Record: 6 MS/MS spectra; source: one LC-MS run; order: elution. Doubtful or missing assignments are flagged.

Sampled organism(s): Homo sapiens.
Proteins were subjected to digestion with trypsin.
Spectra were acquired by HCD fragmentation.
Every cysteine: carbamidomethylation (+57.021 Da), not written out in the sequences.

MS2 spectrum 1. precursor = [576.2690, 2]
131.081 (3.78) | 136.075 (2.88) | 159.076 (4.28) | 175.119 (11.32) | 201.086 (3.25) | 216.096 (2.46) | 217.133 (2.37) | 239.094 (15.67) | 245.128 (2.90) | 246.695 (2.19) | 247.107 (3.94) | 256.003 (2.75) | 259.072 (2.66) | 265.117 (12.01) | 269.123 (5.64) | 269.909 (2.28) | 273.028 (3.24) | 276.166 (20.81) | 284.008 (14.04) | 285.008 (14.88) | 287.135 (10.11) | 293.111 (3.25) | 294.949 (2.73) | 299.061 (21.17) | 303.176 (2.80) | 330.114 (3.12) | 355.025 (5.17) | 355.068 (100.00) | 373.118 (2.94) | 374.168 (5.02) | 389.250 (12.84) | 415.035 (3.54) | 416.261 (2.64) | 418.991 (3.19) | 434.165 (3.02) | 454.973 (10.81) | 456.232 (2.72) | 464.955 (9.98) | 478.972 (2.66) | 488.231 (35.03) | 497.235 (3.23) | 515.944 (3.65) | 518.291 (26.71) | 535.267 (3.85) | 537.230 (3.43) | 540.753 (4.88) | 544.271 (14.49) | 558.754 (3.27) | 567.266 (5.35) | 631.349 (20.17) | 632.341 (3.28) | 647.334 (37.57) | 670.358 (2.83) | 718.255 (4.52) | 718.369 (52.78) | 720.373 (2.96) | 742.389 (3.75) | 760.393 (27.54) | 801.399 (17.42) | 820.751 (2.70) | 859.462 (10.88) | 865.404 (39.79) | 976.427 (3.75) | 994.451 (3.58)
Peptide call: ASQM[+15.9949]AEEITR - secure, 99%
Taxon: Homo sapiens | Neutral mass: 1150.523 Da | Order not fixed by the main ion series: none
Peak labels: 718.369 (y6); 865.404 (y7); 647.334 (y5); 488.231 (y8-H2O^2); 518.291 (y4); 276.166 (y2); 544.271 (precursor-CH4SO^2); 389.250 (y3); 175.119 (y1); 287.135 (b3); 269.123 (b3-H2O); 567.266 (precursor-H2O^2); 540.753 (y9^2); 159.076 (b2); 131.081 (a2); 976.427 (y8-NH3); 201.086 (internal-AE); 497.235 (y8^2); 434.165 (b4); 216.096 (internal-SQ)

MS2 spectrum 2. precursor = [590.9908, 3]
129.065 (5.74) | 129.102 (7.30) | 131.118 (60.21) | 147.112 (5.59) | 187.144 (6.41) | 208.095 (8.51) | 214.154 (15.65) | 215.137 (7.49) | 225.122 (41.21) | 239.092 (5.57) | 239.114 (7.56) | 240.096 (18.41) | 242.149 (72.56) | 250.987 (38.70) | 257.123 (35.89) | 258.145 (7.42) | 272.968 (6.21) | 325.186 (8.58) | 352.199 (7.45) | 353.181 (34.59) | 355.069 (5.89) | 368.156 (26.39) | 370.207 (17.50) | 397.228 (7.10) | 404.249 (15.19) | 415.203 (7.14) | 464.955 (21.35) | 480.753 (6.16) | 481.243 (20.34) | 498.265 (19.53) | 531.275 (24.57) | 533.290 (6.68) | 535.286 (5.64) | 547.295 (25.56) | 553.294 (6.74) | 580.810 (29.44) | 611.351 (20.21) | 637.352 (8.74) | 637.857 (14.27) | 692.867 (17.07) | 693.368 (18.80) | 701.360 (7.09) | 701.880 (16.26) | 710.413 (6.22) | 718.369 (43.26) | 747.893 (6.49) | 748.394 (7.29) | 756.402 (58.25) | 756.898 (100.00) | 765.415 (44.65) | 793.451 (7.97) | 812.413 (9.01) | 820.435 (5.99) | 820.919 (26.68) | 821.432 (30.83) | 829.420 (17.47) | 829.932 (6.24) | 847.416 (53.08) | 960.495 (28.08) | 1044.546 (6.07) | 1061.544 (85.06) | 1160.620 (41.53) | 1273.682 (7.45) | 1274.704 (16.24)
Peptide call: LQQQIVTIENAEKEK - secure, 99%
Taxon: Homo sapiens | Neutral mass: 1769.951 Da | Order not fixed by the main ion series: N10-A11, K13-E14
Peak labels: 756.898 (y13-NH3^2); 1061.544 (y9); 242.149 (b2); 756.402 (y13-H2O^2); 847.416 (y7); 765.415 (y13^2); 718.369 (y6); 1160.620 (y10); 225.122 (b2-NH3); 257.123 (internal-QQ); 353.181 (b3-NH3); 580.810 (y10^2); 960.495 (y8); 820.919 (y14-NH3^2); 531.275 (y9^2); 481.243 (b4-NH3); 611.351 (b5); 498.265 (b4); 693.368 (y12-NH3^2 isotope); 370.207 (b3); 692.867 (y12-NH3^2); 214.154 (a2); 404.249 (y3); 637.352 (y11^2); 793.451 (b7-H2O); 215.137 (internal-TI); 1273.682 (y11); 352.199 (b3-H2O); 258.145 (y2-H2O); 129.102 (y1-H2O); 415.203 (y7-H2O^2); 553.294 (y14^3); 533.290 (y4); 187.144 (internal-TI-CO); 710.413 (b6); 480.753 (y8^2); 820.435 (y14-H2O^2); 147.112 (y1)

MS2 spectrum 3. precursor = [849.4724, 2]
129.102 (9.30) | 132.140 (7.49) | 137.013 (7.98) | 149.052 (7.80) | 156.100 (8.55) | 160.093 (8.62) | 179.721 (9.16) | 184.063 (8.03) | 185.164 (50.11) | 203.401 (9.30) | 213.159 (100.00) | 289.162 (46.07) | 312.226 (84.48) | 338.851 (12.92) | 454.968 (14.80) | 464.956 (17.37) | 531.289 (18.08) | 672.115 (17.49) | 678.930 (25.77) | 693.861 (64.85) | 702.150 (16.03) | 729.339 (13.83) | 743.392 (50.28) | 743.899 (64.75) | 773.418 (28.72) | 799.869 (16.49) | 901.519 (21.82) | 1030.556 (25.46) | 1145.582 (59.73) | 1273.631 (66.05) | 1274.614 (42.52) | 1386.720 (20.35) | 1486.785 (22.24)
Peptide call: LVVLQDEKLELENR - secure, 99%
Taxon: Homo sapiens | Neutral mass: 1696.930 Da | Order not fixed by the main ion series: L1-V2, L9-E10, L11-E12, N13-R14
Peak labels: 213.159 (b2); 312.226 (b3); 1273.631 (y10); 693.861 (y11^2); 743.899 (y12^2 isotope); 1145.582 (y9); 743.392 (y12^2); 185.164 (a2); 289.162 (y2); 773.418 (y6); 1030.556 (y8); 901.519 (y7); 1386.720 (y11); 531.289 (y4)

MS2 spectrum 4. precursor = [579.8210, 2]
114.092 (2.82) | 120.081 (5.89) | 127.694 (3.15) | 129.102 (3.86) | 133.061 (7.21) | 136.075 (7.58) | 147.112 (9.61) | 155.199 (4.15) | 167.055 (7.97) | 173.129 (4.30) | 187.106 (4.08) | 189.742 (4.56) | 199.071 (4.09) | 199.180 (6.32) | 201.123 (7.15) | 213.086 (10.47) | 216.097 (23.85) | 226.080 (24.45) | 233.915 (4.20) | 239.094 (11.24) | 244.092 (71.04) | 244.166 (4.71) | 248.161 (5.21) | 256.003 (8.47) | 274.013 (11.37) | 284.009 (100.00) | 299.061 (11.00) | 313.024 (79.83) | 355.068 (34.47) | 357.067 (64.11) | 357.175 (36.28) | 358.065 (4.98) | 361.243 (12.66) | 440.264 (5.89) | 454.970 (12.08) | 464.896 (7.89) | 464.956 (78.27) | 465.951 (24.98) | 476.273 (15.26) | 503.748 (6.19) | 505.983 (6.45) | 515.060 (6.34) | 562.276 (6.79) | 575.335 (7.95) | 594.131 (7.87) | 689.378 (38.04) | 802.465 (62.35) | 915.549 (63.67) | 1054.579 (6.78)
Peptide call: N[+0.9840]QLLNVDLTK - favoured, 70% or NQ[+0.9840]LLNVDLTK - outside chance, 30%
Same sequence; the site is what is uncertain.
Taxon: Homo sapiens | Neutral mass: 1157.627 Da
Peak labels for the first candidate: 244.092 (b2); 915.549 (y8); 802.465 (y7); 689.378 (y6); 357.175 (b3); 226.080 (b2-H2O); 216.097 (a2); 476.273 (y4); 361.243 (y3); 147.112 (y1); 575.335 (y5); 248.161 (y2); 129.102 (y1-H2O)

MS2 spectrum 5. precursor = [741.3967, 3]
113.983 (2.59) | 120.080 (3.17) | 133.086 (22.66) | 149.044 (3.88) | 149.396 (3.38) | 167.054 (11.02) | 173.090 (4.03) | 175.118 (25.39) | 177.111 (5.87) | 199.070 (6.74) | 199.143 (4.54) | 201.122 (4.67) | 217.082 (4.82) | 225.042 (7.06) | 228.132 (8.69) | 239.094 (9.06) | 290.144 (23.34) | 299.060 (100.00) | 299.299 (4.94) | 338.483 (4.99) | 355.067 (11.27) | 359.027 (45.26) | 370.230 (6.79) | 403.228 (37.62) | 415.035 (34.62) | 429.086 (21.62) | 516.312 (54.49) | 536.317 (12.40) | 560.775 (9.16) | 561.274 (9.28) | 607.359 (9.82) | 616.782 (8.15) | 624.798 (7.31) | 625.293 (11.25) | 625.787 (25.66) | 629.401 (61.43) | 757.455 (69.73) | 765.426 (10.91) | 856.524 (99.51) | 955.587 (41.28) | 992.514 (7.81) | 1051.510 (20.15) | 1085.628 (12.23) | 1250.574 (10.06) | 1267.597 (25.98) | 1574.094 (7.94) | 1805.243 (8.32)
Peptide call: TALHLASAN[+0.9840]GNSEVVQLLLDR - favoured, 75% or TALHLASANGN[+0.9840]SEVVQLLLDR - outside chance, 20%
Same sequence; the site is what is uncertain.
Neutral mass: 2221.168 Da
Peak labels for the first candidate: 856.524 (y7); 757.455 (y6); 629.401 (y5); 516.312 (y4); 955.587 (y8); 403.228 (y3); 1267.597 (b13); 625.787 (b13-NH3^2); 175.118 (y1); 290.144 (y2); 1051.510 (b11); 536.317 (b5); 625.293 (b13-H2O^2); 765.426 (b8); 1250.574 (b13-NH3); 607.359 (b6); 561.274 (b12-H2O^2 isotope); 560.775 (b12-H2O^2); 228.132 (internal-VQ); 370.230 (y6-H2O^2); 199.070 (internal-SE-H2O); 217.082 (internal-SE); 199.143 (internal-VV); 173.090 (b2)

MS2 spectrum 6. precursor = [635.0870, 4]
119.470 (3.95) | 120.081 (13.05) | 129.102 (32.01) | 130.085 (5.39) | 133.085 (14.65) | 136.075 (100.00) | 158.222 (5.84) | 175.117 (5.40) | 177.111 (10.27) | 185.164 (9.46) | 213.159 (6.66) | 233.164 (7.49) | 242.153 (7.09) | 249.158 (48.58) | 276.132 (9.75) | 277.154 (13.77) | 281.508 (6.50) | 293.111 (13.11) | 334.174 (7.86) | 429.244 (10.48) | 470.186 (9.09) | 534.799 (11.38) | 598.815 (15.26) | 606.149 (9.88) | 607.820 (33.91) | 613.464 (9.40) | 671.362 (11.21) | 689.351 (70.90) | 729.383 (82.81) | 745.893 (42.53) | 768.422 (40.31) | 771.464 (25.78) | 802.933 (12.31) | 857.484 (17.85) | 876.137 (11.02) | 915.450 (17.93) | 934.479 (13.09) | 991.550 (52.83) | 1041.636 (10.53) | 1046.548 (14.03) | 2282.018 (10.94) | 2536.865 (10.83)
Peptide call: AGFIQDTSLILYEEVKPNLTER with an M+1 precursor - probable, 90%
Taxon: Homo sapiens | Neutral mass: 2536.319 Da (M+1 peak) | Order not fixed by the main ion series: A1-F3, I4-I10, E13-V15, P17-E21
Peak labels: 136.075 (imm(Y)); 729.383 (y6); 689.351 (y11^2); 249.158 (internal-LY-CO); 745.893 (y12^2); 607.820 (y10^2); 915.450 (b9-H2O); 857.484 (y7); 598.815 (y10-H2O^2); 1046.548 (b10); 277.154 (internal-LY); 293.111 (internal-YE); 120.081 (imm(F)); 429.244 (y7^2); 276.132 (b3); 175.117 (y1)